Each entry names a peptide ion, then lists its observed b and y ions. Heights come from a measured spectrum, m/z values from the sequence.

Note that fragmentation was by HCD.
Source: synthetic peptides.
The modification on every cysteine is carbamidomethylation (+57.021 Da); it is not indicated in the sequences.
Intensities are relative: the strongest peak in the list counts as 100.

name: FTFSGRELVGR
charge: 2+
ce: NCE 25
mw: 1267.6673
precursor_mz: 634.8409
Mass,Int.,ion
175.1190,100,y1
232.1404,48,y2
249.1234,73,b2
331.2088,29,y3
444.2929,86,y4
510.7829,48,y9²⁺
561.3067,32,y10²⁺
573.3355,40,y5
696.3464,16,b6
825.3890,56,b7
938.4730,45,b8
1037.5415,69,b9
1094.5629,70,b10
//

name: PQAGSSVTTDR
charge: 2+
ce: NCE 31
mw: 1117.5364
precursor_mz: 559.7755
Mass,Int.,ion
175.1190,9,y1
226.1186,50,b2
297.1557,15,b3
354.1772,3,b4
391.1936,3,y3
441.2092,1,b5
492.2412,10,y4
511.2491,4,y10²⁺
591.3097,5,y5
627.3097,1,b7
678.3417,10,y6
765.3737,8,y7
822.3952,36,y8
893.4323,100,y9
944.4319,2,b10
1021.4909,15,y10
//

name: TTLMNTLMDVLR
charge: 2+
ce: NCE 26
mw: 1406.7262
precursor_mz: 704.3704
Mass,Int.,ion
175.1190,3,y1
203.1026,26,b2
288.2030,9,y2
316.1867,30,b3
387.2714,7,y3
447.2272,9,b4
502.2984,17,y4
546.7806,6,y9²⁺
561.2701,4,b5
603.3227,15,y10²⁺
633.3389,45,y5
653.8465,3,y11²⁺
662.3178,4,b6
746.4229,41,y6
775.4019,1,b7
847.4706,41,y7
961.5135,100,y8
1092.5540,74,y9
1205.6381,33,y10
//

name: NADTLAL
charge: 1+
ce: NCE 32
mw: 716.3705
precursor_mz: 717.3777
Mass,Int.,ion
186.0873,100,b2
203.1390,18,y2
301.1143,47,b3
402.1619,97,b4
515.2460,32,b5
586.2831,15,b6
//

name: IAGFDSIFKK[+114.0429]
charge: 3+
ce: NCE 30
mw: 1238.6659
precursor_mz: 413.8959
Mass,Int.,ion
131.0815,4,y1²⁺
185.1284,54,b2
242.1499,11,b3
261.1557,51,y1
389.2507,62,y2
499.7689,8,y7²⁺
536.3191,100,y3
591.2773,8,b6
649.4032,25,y4
736.4352,47,y5
851.4622,56,y6
998.5306,9,y7
1055.5520,5,y8
//

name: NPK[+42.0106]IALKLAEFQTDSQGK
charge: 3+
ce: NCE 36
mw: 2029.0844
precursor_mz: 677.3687
Mass,Int.,ion
147.1128,57,y1
204.1343,51,y2
212.1030,25,b2
332.1928,23,y3
382.2085,72,b3
419.2249,71,y4
495.2926,29,b4
534.2518,38,y5
566.3297,38,b5
635.2995,100,y6
676.3463,16,y12²⁺
679.4138,28,b6
732.8883,5,y13²⁺
763.3581,40,y7
768.4069,6,y14²⁺
824.9489,9,y15²⁺
910.4265,66,y8
1039.4691,41,y9
1110.5062,55,y10
1223.5902,33,y11
1351.6852,6,y12
//

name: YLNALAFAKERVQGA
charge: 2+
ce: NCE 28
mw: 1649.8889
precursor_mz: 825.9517
Mass,Int.,ion
275.1350,10,y3
277.1547,41,b2
374.2034,5,y4
391.1976,76,b3
462.2347,94,b4
503.2774,6,y9²⁺
530.3045,40,y5
538.7960,14,y10²⁺
575.3188,24,b5
595.3380,18,y11²⁺
630.8566,24,y12²⁺
639.3537,14,b11²⁺
646.3559,17,b6
659.3471,36,y6
687.8781,79,y13²⁺
688.8879,11,b12²⁺
744.4201,24,y14²⁺
752.9172,33,b13²⁺
781.4279,8,b14²⁺
787.4421,44,y7
793.4243,5,b7
858.4792,59,y8
864.4614,4,b8
1005.5476,80,y9
1076.5847,100,y10
1121.5990,4,b10
1189.6688,37,y11
1260.7059,13,y12
1277.7001,3,b11
1374.7488,16,y13
1376.7686,4,b12
//

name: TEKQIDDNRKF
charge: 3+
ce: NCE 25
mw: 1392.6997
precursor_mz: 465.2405
Mass,Int.,ion
166.0863,10,y1
231.0975,23,b2
282.6663,42,y4²⁺
294.1812,1,y2
340.1797,42,y5²⁺
358.1847,5,b6²⁺
359.1925,4,b3
397.6932,6,y6²⁺
415.6982,1,b7²⁺
454.2352,11,y7²⁺
487.2511,10,b4
518.2645,18,y8²⁺
550.7702,1,b9²⁺
564.3253,6,y4
582.3120,100,y9²⁺
614.8177,13,b10²⁺
646.8333,18,y10²⁺
679.3522,9,y5
715.3621,10,b6
794.3792,9,y6
830.3890,8,b7
907.4632,3,y7
1035.5217,2,y8
//

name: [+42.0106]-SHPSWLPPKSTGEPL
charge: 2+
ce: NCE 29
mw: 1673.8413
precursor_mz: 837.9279
Mass,Int.,ion
229.1547,94,y2
267.1088,60,b2
358.1973,1,y3
364.1616,3,b3
451.1936,10,b4
603.2985,3,y6
637.2729,25,b5
704.8772,4,y13²⁺
723.8542,8,b13²⁺
731.3934,3,y7
750.3569,70,b6
772.3806,3,b14²⁺
773.4066,4,y14²⁺
828.4462,8,y8
847.4097,3,b7
925.4989,100,y9
1038.5830,10,y10
1072.5575,2,b9
1224.6624,2,y11
1260.6372,2,b11
1311.6943,4,y12
1317.6586,2,b12
1408.7471,21,y13
1446.7012,18,b13
//

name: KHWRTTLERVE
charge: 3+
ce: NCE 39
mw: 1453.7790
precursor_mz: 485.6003
Mass,Int.,ion
148.0604,15,y1
247.1288,6,y2
266.1612,3,b2
403.2299,12,y3
502.2802,12,y8²⁺
526.7855,4,b8²⁺
532.2725,21,y4
595.3198,100,y9²⁺
645.3566,9,y5
663.8493,98,y10²⁺
746.4043,7,y6
847.4520,11,y7
//

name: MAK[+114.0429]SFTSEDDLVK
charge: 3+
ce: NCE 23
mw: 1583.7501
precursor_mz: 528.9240
Mass,Int.,ion
147.1128,16,y1
203.0849,16,b2
246.1812,10,y2
359.2653,4,y3
390.6891,20,b6²⁺
403.2005,29,y7²⁺
445.2228,9,b3
453.7244,40,y8²⁺
474.2922,7,y4
498.7264,2,b8²⁺
527.2586,2,y9²⁺
532.2548,6,b4
589.3192,37,y5
613.7534,2,b10²⁺
679.3232,29,b5
691.8436,49,y11²⁺
718.3618,57,y6
727.3621,49,y12²⁺
780.3709,13,b6
805.3938,100,y7
867.4029,3,b7
906.4415,37,y8
1053.5099,3,y9
1140.5419,4,y10
//

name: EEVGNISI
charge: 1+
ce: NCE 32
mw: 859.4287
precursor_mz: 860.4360
Mass,Int.,ion
219.1339,19,y2
259.0925,100,b2
332.2180,12,y3
358.1609,34,b3
415.1823,14,b4
529.2253,76,b5
602.3508,10,y6
642.3093,59,b6
729.3414,11,b7
//

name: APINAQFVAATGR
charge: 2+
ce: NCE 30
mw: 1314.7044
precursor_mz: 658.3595
Mass,Int.,ion
169.0972,60,b2
175.1190,4,y1
232.1404,9,y2
282.1812,23,b3
333.1881,15,y3
396.2242,37,b4
404.2252,17,y4
467.2613,25,b5
475.2623,41,y5
574.3307,38,y6
595.3198,9,b6
622.8409,60,y12²⁺
721.3992,69,y7
742.3882,6,b7
841.4567,6,b8
849.4577,75,y8
912.4938,4,b9
920.4948,58,y9
1034.5377,100,y10
1147.6218,35,y11
//

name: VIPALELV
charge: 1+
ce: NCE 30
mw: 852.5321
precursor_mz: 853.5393
Mass,Int.,ion
118.0863,3,y1
213.1598,14,b2
231.1703,11,y2
310.2125,8,b3
381.2496,40,b4
473.2970,5,y4
494.3337,14,b5
623.3763,62,b6
641.3868,100,y6
736.4603,8,b7
754.4709,3,y7
//